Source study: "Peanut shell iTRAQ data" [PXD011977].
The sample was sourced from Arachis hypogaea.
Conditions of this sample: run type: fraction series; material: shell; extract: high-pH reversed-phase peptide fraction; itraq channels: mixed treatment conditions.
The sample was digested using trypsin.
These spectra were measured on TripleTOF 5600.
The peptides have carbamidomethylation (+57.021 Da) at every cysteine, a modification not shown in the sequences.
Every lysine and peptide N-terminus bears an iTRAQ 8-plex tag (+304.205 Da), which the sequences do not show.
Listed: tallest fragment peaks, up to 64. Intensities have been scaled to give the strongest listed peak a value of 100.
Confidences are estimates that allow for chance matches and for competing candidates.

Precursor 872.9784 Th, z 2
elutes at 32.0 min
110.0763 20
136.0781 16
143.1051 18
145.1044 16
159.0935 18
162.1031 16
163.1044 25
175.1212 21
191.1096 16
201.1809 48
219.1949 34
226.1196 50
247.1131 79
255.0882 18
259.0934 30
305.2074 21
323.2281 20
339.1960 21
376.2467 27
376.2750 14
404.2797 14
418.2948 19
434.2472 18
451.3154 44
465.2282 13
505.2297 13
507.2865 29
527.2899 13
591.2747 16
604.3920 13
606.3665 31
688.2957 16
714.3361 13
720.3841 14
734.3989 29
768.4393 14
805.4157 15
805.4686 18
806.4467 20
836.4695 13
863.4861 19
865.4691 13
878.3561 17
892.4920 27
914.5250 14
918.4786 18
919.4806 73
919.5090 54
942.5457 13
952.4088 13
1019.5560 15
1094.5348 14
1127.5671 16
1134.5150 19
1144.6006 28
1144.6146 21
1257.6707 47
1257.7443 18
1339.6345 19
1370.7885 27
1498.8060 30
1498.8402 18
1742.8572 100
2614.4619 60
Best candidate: AMVQANPQILQPM (0.99)
Mods: only the fixed ones; Molecular formula: C69[13C]7H129N20[15N]O21S2; Monoisotopic mass: 1743.9319 Da; Precursor mass error: +6.0 ppm; Explained intensity: 23%; Cleavage: one end was not made by the enzyme; Order not shown by the fragments: Q4-A5, P7-Q8, P12-M13
Fragment assignments: y2 = 247.1131 | b1 = 376.2467 | b2 = 507.2865 | b3 = 606.3665 | b5 = 805.4686 | b6 = 919.5090 | b8-17 = 1127.5671 | b8 = 1144.6146 | b9 = 1257.6707 | b10 = 1370.7885 | b11 = 1498.8402